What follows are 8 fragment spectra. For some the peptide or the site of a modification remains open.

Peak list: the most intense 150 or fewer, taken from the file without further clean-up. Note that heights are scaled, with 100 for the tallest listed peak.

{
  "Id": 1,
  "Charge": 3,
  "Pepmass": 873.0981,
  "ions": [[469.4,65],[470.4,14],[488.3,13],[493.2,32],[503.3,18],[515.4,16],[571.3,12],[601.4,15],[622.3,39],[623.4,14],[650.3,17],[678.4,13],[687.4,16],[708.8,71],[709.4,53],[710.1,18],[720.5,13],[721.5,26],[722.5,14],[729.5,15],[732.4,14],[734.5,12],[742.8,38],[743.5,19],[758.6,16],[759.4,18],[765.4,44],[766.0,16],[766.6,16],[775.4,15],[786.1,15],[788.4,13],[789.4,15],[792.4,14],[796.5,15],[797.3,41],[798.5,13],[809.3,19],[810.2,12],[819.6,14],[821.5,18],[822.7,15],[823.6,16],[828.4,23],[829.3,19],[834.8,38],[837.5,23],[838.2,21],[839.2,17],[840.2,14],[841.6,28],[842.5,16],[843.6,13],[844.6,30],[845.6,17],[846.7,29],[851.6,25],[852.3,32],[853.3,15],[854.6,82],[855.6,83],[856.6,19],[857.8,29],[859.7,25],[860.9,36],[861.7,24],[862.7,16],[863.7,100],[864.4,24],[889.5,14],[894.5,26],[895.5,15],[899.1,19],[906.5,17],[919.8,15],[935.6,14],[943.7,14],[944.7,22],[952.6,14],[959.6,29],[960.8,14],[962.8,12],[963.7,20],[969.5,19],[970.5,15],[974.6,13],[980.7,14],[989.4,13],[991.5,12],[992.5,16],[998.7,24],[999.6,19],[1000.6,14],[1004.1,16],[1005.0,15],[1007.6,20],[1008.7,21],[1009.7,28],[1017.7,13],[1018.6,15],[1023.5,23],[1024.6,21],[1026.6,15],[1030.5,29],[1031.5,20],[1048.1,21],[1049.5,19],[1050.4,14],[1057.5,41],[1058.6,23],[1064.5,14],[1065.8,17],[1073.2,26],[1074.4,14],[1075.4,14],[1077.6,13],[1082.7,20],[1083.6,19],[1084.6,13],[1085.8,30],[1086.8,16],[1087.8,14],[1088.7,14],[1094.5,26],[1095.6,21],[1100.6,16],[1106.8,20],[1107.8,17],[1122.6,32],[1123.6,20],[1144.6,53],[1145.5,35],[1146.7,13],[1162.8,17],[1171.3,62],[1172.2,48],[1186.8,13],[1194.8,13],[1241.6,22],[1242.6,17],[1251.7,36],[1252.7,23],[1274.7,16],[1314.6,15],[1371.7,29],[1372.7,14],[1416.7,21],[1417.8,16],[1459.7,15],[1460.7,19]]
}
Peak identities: none made
Ranked matches: unidentified

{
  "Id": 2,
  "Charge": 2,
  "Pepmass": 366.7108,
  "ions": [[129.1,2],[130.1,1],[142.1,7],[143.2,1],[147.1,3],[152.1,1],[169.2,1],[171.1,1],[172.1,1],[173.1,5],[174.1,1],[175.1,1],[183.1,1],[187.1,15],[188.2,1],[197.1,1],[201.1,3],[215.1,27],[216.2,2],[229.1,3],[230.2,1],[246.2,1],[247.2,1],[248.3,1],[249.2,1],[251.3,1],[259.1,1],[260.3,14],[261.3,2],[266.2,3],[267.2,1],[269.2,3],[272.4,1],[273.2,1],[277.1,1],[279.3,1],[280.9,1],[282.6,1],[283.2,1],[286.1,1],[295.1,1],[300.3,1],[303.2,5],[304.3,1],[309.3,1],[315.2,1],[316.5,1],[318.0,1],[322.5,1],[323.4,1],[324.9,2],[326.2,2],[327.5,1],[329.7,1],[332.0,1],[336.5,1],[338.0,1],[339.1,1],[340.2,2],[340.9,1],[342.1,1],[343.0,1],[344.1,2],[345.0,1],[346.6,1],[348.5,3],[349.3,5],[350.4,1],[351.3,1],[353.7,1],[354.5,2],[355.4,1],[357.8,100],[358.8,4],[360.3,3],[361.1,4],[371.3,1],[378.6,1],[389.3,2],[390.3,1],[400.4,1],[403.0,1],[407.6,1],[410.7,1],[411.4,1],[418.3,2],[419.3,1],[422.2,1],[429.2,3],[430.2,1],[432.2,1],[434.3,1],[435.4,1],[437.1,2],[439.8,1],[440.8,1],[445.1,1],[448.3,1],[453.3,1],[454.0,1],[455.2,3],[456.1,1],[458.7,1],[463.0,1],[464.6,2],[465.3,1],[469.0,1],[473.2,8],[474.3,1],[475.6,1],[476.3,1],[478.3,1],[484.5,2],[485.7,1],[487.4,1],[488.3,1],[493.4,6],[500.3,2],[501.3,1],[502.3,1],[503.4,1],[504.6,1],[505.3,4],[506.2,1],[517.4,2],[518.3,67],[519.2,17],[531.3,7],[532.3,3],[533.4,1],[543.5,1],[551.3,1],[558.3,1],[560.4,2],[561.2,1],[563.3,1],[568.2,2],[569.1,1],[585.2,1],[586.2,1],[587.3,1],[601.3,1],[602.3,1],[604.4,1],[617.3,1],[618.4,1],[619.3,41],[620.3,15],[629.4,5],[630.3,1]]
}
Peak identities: none made
Ranked matches: no peptide assigned

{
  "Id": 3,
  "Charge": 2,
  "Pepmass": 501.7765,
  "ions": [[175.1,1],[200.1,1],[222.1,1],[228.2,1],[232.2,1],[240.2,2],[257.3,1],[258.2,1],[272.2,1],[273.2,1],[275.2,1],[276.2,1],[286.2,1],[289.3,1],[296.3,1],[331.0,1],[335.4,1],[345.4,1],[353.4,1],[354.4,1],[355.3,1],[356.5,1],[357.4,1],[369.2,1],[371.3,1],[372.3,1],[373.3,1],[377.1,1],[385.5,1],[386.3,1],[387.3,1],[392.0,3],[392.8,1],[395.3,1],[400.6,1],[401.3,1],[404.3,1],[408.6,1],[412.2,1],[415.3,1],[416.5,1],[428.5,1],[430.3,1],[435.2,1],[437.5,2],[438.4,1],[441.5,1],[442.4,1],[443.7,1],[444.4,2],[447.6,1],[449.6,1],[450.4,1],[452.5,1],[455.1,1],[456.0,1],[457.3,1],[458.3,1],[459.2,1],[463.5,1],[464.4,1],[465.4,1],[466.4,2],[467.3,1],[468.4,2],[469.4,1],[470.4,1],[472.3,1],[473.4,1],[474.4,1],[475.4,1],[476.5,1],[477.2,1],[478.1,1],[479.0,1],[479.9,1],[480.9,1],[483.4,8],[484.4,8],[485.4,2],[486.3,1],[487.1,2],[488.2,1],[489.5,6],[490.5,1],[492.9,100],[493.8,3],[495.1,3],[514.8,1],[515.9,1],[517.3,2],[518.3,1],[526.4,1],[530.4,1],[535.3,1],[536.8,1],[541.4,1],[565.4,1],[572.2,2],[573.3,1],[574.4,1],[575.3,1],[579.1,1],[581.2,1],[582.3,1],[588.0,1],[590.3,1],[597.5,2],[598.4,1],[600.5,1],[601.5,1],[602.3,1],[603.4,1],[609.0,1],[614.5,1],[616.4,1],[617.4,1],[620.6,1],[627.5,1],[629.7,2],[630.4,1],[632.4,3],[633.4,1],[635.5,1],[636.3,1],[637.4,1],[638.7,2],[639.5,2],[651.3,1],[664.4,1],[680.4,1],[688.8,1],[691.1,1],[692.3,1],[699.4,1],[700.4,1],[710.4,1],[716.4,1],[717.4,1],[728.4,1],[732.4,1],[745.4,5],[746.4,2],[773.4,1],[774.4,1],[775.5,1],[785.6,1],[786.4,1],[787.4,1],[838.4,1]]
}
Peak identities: b2-H2O at 240.2, y7(2+) at 437.5, b4-H2O at 468.4, precursor-H2O(2+) at 492.9, y4 at 517.3, y4 M+1 at 518.3, y5 at 632.4, y5 M+1 at 633.4, y6 at 745.4, y6 M+1 at 746.4
Ranked matches:
1. EKLDIEQK, fairly high
Elemental formula: C43H75N11O16
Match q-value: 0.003

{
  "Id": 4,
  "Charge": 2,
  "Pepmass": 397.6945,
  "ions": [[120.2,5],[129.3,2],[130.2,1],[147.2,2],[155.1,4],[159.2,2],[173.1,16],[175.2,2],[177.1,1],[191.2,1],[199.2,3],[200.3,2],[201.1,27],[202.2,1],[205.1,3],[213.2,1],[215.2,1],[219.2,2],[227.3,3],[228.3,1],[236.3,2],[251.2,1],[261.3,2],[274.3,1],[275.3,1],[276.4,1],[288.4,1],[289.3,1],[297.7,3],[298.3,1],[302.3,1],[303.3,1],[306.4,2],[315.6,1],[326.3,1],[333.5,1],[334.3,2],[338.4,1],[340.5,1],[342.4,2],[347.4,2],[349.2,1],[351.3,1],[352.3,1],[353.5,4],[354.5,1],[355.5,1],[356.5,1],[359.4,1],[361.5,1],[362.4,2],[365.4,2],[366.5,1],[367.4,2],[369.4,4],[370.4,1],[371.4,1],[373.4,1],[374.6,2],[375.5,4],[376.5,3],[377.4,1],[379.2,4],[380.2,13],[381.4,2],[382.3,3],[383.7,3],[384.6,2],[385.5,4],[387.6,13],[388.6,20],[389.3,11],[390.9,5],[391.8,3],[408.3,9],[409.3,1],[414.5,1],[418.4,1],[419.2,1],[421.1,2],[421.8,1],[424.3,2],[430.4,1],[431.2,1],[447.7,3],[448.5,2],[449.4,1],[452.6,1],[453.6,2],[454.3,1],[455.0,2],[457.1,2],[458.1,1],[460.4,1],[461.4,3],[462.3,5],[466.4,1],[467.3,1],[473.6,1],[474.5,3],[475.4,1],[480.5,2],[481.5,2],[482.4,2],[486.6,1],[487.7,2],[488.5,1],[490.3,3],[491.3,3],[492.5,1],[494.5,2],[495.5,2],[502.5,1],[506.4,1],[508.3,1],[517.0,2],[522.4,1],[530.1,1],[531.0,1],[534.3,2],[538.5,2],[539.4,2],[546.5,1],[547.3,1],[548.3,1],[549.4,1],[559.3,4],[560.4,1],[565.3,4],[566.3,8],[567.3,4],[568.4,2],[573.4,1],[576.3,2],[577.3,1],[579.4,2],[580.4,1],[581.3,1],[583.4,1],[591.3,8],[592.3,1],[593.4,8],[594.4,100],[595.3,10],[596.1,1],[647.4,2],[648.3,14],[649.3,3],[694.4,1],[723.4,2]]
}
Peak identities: none made
Ranked matches: no peptide assigned

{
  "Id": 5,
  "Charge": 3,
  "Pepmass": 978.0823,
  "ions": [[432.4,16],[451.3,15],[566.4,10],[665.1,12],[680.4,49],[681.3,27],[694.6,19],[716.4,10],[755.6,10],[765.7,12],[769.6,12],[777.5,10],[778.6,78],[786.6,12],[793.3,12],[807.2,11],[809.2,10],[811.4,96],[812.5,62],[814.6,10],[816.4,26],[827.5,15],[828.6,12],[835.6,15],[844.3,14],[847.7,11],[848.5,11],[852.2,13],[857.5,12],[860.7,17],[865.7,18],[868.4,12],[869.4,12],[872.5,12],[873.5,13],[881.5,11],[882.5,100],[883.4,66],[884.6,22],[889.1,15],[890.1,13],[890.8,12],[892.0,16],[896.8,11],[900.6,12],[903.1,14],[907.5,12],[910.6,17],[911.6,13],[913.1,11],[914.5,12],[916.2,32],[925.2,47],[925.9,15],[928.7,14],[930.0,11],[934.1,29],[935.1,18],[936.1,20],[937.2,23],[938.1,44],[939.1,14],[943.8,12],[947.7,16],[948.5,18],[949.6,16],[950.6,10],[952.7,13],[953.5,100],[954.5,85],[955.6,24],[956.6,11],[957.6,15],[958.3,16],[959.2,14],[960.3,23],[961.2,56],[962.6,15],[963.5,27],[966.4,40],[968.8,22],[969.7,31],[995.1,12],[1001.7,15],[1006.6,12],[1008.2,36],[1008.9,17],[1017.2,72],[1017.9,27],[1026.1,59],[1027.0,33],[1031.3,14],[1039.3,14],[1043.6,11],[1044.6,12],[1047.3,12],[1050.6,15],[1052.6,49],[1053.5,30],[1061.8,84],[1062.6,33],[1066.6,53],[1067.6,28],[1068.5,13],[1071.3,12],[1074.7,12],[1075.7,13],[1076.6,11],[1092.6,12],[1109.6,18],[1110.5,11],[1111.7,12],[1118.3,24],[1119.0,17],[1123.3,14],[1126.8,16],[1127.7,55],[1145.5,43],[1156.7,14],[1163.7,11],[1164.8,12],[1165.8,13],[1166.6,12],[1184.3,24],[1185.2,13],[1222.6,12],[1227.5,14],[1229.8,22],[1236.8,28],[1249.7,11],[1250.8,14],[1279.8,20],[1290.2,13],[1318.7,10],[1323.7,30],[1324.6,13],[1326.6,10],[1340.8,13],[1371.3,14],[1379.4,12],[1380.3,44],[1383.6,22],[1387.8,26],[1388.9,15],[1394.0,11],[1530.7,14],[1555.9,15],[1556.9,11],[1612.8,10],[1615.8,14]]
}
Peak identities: none made
Ranked matches: unknown

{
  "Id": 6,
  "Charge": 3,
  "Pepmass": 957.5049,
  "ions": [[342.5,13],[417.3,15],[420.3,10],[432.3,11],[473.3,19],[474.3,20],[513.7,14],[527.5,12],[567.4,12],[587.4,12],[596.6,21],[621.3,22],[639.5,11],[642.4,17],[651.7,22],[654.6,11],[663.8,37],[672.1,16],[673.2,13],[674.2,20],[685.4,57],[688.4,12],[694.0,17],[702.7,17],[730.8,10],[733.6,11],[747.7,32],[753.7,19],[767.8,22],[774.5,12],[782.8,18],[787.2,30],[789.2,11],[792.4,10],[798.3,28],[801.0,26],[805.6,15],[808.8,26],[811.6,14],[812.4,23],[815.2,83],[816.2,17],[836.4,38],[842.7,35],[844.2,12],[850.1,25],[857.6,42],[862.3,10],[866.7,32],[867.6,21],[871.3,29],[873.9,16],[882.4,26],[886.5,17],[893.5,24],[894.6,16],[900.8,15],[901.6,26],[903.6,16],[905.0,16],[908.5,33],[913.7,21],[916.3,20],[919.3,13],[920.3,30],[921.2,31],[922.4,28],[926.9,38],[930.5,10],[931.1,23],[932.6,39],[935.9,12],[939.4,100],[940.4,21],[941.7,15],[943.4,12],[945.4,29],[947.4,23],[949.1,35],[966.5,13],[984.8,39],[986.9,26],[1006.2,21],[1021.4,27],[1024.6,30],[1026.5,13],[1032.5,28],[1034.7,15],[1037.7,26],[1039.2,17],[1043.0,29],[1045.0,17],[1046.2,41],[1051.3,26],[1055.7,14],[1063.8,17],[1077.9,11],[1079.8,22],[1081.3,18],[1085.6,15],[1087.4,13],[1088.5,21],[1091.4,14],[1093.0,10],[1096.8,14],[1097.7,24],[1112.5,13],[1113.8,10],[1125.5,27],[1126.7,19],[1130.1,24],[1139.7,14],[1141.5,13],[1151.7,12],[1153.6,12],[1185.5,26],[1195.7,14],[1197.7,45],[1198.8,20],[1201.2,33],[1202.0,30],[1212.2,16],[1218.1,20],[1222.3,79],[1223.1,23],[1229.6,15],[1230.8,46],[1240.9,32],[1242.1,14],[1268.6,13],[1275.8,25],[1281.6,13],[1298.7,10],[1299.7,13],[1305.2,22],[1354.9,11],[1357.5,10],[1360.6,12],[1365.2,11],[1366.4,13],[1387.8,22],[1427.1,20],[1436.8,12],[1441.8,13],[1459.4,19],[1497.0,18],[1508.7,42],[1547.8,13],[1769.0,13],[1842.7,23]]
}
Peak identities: none made
Ranked matches: none found

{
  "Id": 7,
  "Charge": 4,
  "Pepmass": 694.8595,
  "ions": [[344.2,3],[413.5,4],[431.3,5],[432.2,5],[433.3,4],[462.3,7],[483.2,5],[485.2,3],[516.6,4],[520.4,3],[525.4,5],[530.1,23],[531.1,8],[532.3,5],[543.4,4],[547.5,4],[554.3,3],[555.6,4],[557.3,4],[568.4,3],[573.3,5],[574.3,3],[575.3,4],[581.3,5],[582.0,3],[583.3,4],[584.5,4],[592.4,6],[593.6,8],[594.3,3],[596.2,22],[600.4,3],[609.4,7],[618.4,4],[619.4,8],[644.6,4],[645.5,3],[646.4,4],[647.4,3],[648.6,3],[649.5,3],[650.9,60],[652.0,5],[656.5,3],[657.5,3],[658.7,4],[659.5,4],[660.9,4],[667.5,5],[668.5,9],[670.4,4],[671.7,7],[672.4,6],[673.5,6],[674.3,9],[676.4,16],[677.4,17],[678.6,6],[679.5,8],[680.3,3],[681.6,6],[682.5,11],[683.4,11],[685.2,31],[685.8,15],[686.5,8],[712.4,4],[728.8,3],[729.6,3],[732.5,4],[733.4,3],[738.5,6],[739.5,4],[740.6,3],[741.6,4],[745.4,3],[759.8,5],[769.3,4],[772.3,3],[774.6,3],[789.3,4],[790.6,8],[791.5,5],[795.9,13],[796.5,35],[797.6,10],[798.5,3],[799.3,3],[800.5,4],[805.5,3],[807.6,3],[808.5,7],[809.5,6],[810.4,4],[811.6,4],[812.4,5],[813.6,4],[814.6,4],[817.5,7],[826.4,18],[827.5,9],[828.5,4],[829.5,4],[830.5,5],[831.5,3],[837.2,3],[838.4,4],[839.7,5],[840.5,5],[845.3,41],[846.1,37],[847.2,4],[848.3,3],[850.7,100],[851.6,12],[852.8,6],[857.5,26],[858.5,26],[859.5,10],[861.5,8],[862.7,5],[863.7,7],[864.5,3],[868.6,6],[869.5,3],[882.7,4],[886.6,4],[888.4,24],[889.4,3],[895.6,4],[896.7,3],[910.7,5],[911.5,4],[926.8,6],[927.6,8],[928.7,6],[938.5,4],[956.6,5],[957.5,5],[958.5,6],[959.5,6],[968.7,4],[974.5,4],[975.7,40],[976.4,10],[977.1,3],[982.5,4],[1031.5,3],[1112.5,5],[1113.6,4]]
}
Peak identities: none made
Ranked matches: none found

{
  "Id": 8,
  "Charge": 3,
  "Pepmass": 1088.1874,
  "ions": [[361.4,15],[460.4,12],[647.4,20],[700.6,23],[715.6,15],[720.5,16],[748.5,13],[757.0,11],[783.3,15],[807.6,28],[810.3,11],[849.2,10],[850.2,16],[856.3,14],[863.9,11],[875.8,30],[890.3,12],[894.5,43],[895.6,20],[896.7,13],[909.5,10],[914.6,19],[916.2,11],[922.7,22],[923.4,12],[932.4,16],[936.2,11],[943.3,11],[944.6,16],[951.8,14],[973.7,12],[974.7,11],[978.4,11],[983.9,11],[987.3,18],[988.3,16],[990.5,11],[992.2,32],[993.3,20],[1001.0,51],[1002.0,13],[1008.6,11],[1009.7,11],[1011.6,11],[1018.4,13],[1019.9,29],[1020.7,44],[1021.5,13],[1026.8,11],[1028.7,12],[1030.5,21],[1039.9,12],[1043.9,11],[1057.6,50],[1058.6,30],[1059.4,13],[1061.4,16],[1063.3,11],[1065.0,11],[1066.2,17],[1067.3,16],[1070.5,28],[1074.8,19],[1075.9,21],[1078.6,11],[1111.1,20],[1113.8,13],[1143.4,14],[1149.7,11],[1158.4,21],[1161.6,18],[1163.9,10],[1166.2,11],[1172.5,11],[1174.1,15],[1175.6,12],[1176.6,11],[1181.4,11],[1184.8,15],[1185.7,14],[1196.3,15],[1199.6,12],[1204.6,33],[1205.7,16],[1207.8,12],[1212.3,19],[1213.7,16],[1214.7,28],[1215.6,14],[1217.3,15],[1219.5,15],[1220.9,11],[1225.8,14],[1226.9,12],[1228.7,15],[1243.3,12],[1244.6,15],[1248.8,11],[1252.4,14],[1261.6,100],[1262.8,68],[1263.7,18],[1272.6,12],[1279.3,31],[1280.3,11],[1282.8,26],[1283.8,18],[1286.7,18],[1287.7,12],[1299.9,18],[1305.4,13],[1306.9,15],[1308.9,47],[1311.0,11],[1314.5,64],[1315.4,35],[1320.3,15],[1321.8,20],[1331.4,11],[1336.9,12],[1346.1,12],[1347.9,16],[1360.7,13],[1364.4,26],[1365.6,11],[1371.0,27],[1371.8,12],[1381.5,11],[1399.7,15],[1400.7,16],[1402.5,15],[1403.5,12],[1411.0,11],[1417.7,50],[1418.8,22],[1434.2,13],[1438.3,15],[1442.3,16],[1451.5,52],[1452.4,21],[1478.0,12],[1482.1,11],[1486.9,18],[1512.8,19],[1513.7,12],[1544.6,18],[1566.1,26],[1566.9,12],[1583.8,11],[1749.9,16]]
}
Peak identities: y4 at 460.4, y6 at 720.5, b14(2+) at 757.0, y8 at 894.5, y8 M+1 at 895.6, b19-H2O(2+) at 992.2, b19(2+) at 1001.0, b20-H2O(2+) at 1020.7, y9 at 1057.6, y9 M+1 at 1058.6, b22(2+) at 1184.8, y10 at 1204.6, y10 M+1 at 1205.7, y11-NH3 at 1244.6, y11 at 1261.6, y11 M+1 at 1262.8, y12 at 1360.7, b13 or y13-H2O at 1399.7, y13-NH3 at 1400.7, y13 at 1417.7, y13 M+1 at 1418.8, b27(2+) at 1451.5, b28(2+) at 1486.9, b14 at 1512.8, b14 M+1 at 1513.7, y16 at 1749.9
Ranked matches:
1. LGEAHSQTEMSDLIGQFGVGFYSSFLVADR selected as M+1, fairly high
Elemental formula: C145H217N37O47S

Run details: The analysed material came from Magallana gigas. Protease used: trypsin. Low-resolution MS/MS; allow 0.5 m/z on fragment masses.